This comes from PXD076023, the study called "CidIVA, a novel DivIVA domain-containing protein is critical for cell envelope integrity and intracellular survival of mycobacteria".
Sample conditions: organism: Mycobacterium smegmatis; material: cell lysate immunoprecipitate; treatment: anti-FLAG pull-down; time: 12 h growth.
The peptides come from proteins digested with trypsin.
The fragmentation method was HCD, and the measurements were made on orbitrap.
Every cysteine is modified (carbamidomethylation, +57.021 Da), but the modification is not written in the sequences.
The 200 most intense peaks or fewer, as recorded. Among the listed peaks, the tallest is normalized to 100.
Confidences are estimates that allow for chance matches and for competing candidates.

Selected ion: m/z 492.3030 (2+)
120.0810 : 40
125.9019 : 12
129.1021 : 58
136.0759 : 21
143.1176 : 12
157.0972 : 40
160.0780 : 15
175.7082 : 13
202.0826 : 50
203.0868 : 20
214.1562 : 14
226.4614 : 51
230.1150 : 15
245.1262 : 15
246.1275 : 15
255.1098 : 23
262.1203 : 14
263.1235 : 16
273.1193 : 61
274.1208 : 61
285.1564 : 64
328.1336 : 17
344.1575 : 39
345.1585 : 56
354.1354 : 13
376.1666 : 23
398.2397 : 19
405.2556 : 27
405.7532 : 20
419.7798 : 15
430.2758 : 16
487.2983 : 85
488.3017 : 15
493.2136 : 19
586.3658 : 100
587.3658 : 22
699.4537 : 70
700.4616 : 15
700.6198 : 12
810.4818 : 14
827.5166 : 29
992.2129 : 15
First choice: GVQIVGAIAR [0.99]
Modifications: none; Formula: C43H78N14O12; Matched intensity: 43%; Neutral mass: 982.591 Da; Order not shown by the fragments: G1-V2, A7-R10
Fragment ions: 430.2758 [y4+], 487.2983 [y5+], 586.3658 [y6+], 699.4537 [y7+], 827.5166 [y8+], 157.0972 [b2+], 285.1564 [b3+], 398.2397 [b4+], 810.4818 [y8-NH3+], 129.1021 [a2+], 488.3017 [y5+ 13C], 587.3658 [y6+ 13C], 700.4616 [y7+ 13C]